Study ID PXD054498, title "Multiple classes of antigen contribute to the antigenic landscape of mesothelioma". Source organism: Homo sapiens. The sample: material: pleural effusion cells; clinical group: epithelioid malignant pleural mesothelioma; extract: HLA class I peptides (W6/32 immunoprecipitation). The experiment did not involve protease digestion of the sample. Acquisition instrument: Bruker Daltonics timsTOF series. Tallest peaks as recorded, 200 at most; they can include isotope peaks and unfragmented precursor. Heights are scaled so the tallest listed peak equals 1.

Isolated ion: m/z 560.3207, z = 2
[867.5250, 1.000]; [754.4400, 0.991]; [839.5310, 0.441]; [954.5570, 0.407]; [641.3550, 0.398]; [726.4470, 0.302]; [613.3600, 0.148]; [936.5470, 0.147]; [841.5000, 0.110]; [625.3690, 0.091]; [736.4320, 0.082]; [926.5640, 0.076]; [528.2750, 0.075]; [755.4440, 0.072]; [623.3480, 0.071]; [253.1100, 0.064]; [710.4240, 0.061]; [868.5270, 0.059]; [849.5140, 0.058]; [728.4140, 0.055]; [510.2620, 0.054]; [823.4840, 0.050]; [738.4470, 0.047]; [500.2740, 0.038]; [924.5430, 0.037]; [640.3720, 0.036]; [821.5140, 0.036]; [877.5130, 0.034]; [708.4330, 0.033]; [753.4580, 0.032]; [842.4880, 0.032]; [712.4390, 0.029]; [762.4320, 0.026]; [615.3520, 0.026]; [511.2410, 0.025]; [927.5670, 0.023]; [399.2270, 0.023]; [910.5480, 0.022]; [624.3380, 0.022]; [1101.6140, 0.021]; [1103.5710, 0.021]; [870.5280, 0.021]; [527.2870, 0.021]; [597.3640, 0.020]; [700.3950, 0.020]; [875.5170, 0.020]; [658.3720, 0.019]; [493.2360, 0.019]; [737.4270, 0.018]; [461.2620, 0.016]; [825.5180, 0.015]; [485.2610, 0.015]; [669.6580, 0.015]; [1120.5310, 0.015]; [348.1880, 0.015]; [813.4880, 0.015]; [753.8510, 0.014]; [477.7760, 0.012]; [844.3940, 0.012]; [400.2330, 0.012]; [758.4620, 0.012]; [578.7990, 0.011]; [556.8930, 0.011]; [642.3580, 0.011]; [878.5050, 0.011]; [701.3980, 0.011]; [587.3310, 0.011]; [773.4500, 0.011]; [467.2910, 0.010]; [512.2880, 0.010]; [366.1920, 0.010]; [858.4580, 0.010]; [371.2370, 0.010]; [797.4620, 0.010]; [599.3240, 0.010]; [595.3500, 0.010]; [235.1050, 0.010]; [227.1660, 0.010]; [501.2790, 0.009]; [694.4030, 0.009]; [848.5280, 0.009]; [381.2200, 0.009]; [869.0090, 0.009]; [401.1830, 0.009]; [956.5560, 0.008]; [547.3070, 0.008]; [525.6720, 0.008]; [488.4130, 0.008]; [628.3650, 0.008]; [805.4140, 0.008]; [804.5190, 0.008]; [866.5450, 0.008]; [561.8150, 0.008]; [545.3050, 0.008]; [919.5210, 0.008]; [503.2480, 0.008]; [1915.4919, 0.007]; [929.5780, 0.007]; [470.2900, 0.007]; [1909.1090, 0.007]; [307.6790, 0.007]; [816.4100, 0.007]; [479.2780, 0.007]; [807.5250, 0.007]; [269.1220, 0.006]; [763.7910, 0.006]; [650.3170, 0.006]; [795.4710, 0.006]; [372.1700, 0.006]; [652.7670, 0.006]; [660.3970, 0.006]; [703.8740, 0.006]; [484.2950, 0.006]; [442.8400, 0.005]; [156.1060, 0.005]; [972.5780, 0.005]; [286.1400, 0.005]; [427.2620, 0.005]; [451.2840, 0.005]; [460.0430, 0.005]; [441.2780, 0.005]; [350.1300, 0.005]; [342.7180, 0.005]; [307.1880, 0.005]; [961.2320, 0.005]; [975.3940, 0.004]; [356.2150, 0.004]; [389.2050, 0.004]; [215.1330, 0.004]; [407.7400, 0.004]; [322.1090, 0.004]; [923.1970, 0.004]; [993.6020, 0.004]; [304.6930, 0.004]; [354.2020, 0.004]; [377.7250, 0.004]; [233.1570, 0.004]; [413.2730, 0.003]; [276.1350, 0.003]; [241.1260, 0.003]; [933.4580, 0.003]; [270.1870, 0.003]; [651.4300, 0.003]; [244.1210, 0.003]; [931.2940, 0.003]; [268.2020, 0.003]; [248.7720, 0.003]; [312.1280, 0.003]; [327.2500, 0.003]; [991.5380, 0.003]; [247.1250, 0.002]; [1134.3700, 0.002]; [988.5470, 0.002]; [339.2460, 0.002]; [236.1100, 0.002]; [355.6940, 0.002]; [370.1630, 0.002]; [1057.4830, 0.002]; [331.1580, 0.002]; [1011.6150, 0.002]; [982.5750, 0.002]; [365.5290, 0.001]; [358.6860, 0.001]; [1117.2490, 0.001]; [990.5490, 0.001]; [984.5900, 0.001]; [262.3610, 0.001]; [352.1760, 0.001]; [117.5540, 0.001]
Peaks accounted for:
253.1100: y2 +SF
366.1920: y3 +L
479.2780: y4 +L
877.5130: y7 +REI
399.2270: b3 +EIR
528.2750: b4 +E
641.3550: b5 +I
754.4400: b6 +L
377.7250: b6^2+
867.5250: b7 +L
954.5570: b8 +S
477.7760: b8^2+
235.1050: y2-18
348.1880: y3-18
461.2620: y4-18
972.5780: y8-18
381.2200: b3-18
510.2620: b4-18
511.2410: b4-17
623.3480: b5-18
624.3380: b5-17
736.4320: b6-18
849.5140: b7-18
936.5470: b8-18
215.1330: a2
371.2370: a3
500.2740: a4
613.3600: a5
726.4470: a6
839.5310: a7
926.5640: a8
270.1870: int. IR
356.2150: int. EIL
236.1100: y2-18 iso1
400.2330: b3 iso1
501.2790: a4 iso1
642.3580: b5 iso1
737.4270: b6-18 iso1
755.4440: b6 iso1
868.5270: b7 iso1
878.5050: y7 iso1
927.5670: a8 iso1
Proposed peptides:
1) EIREILLSF, 99%
Elemental formula: C52H86N12O15; Theoretical neutral mass: 1118.6336 Da; Backbone bonds with an ion: 7 of 8; From protein: T-complex protein 11-like protein 2 (TCP11L2, Q8N4U5); Protein positions: 135-143; Residues the ladder does not order: E1-I2